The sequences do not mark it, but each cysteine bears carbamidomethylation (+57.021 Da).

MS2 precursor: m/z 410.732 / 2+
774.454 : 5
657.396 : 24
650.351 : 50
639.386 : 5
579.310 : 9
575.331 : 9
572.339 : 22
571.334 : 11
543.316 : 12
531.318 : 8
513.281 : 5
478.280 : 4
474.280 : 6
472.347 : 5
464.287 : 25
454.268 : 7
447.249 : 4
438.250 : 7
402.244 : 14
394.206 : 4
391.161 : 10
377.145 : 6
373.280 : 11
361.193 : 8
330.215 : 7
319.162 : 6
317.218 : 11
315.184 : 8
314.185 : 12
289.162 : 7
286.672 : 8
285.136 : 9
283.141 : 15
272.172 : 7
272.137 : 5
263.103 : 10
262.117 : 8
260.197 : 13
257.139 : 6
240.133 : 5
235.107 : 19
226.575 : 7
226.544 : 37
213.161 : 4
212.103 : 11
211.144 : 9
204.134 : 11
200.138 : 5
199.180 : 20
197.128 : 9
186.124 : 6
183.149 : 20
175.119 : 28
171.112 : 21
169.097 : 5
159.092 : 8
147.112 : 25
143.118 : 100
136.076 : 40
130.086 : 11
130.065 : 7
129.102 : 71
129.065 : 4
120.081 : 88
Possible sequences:
- AVADFGLK, 99%
Modifications: none
Formula: C38H61N9O11
Share of listed intensity explained: 45%
Backbone bonds with an ion: 6 of 7
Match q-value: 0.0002
From protein: Cytosine deaminase-like metal-dependent hydrolase (Ferpe_0759, H9UBI4)
Location: 126-133
Observed mass: 819.449 Da
Residues whose order the peaks leave open: A1-V2
Ions assigned:
120.081: Imm-F
129.102: y1-H2O
130.086: y1-NH3
143.118: a2
147.112: y1
171.112: b2
260.197: y2
317.218: y3
391.161: internal ADFG
464.287: y4
579.310: y5
650.351: y6

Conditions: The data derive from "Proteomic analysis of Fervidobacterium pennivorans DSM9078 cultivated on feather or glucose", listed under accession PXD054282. Sample species: Fervidobacterium pennivorans DSM 9078. Recorded for this sample: strain: DSM 9078; genome: CP003260. The digesting enzyme was trypsin. The mass spectrometer was Orbitrap Exploris 480.